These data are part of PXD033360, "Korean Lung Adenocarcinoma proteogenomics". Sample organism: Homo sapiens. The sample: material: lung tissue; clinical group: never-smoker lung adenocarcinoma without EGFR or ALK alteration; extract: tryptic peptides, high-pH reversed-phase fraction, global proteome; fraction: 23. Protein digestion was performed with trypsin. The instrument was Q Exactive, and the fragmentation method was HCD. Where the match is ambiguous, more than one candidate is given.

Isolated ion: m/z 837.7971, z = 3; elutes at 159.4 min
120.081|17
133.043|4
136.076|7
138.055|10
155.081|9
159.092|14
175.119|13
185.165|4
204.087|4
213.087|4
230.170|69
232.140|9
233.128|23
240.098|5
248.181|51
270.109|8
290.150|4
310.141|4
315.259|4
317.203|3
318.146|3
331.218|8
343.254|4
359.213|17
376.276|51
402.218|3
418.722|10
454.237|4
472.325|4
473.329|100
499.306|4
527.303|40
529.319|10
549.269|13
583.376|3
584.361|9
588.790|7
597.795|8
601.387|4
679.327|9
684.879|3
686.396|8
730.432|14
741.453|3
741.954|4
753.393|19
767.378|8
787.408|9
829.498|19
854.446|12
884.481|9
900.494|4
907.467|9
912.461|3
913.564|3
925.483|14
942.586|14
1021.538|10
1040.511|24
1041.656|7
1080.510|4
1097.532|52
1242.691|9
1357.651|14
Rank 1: [TMT6plex]-EPAPETADGPYLVIVEQPK[TMT6plex] (very high, 99%)
Modifications: a TMT 6/10/11-plex tag on the N-terminus and a TMT 6/10/11-plex tag on K19
Molecular formula: C109[13C]8H185N23[15N]2O35
Calculated monoisotopic mass: 2510.3674 Da
Cleavages seen: 15 of 18
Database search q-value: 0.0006
Order not shown by the fragments: P2-A3, P4-E5, P10-Y11
Peak identities: [(136.08, "imm(Y)"), (155.08, "int. GP"), (230.17, "whole tag"), (270.11, "int. DGP"), (318.15, "int. GPY"), (331.22, "a1"), (359.21, "b1"), (376.28, "y1"), (473.33, "y2"), (499.31, "a3"), (527.30, "b3"), (583.38, "y3-H2O"), (584.36, "y3-NH3"), (601.39, "y3"), (730.43, "y4"), (753.39, "b5"), (829.50, "y5"), (854.45, "b6"), (907.47, "b7-H2O"), (925.48, "b7"), (942.59, "y6"), (1040.51, "b8"), (1041.66, "y7"), (1097.53, "b9"), (1357.65, "b11")]